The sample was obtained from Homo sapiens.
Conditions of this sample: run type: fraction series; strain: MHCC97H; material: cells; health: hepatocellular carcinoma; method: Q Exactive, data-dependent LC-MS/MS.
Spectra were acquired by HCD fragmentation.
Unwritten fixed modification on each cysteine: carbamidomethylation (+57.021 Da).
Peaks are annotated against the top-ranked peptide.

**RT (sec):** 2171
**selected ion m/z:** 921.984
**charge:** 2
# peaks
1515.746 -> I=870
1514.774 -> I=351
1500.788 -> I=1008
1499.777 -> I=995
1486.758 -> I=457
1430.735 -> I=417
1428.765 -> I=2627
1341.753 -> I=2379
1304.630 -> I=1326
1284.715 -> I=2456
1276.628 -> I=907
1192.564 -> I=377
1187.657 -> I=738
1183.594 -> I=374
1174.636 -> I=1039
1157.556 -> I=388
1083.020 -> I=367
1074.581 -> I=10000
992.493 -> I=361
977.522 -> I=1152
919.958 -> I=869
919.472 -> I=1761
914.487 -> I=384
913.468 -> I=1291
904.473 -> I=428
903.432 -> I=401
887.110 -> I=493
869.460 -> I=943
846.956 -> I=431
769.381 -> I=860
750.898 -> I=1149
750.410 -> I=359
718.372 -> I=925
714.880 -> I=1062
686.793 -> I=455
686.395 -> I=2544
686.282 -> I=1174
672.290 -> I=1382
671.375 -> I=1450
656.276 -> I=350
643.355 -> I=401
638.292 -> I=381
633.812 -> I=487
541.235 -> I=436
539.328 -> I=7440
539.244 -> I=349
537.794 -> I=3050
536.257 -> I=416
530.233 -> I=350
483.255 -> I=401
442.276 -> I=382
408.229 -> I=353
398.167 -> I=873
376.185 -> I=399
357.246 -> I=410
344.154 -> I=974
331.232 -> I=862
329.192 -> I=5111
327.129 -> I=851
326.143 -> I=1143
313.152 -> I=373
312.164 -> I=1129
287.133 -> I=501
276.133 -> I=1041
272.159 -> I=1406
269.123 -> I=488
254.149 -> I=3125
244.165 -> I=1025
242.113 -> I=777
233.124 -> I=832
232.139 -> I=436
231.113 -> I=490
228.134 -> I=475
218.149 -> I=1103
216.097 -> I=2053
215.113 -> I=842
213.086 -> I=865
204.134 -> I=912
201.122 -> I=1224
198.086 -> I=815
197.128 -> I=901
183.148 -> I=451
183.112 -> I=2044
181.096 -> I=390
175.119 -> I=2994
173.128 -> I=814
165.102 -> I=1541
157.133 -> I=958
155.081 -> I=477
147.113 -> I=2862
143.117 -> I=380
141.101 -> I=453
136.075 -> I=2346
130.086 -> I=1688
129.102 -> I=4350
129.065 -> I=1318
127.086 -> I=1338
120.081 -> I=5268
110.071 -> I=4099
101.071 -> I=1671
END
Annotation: y10 (1074.58), y5 (539.33), imm(F) (120.08), y3 (329.19), imm(H) (110.07), y10^2 (537.79), y1 (175.12), y14 (1428.77), y6 (686.40), y12 (1284.72), y13 (1341.75), b3 (216.10), a2 (101.07), y13^2 (671.38), internal-GP-CO (127.09), b14 (1304.63), b2 (129.07), prec-NH3^2 (913.47), y9 (977.52), b4-H2O (326.14), y3-NH3 (312.16), y14^2 (714.88), b4 (344.15), b5-NH3 (398.17), b9 (769.38), b4-NH3 (327.13), y2-NH3 (215.11), b3-H2O (198.09), internal-SGP (242.11), y11 (1187.66), internal-ASQ (287.13), internal-ASQ-H2O (269.12), internal-GP (155.08), y2 (232.14), b7-H2O (541.24), internal-PGPHF (536.26), b13 (1157.56), y4 (442.28), b8-H2O (638.29), y15^2 (750.41), b16 (1514.77)
First choice: GASQASGPLPGPHFPLPGR
Confidence: 99%
Runners-up: none
Mods: none
Calculated monoisotopic mass: 1841.9537 Da
Bond coverage: 15 of 18
From protein: Thyroid receptor-interacting protein 6 (TRIP6, Q15654)
Position in protein: 187-205
Organism: Homo sapiens
Neutral mass: 1841.953 Da